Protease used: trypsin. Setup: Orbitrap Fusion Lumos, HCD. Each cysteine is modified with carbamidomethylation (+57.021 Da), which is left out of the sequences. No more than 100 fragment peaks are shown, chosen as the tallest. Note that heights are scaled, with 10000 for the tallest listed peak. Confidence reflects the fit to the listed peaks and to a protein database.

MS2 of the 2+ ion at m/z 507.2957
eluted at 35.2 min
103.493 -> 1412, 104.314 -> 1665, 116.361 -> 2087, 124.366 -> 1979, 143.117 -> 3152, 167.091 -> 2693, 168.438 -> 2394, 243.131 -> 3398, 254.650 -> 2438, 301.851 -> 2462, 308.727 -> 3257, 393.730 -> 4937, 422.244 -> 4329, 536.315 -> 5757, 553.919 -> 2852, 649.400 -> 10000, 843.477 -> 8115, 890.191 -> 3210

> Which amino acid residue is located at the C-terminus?
Arginine, R.

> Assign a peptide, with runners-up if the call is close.
AVGHILFTR (prob. 99%)

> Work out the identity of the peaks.
649.400 = y5, 843.477 = y7, 536.315 = y4, 393.730 = y6(2+), 422.244 = y7(2+), 143.117 = a2

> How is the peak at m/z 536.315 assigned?
The peak at m/z 536.315 is assigned to y4, which represents the last 4 residues (LFTR), charge 1+.

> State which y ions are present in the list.
y4, y5, y6 and y7.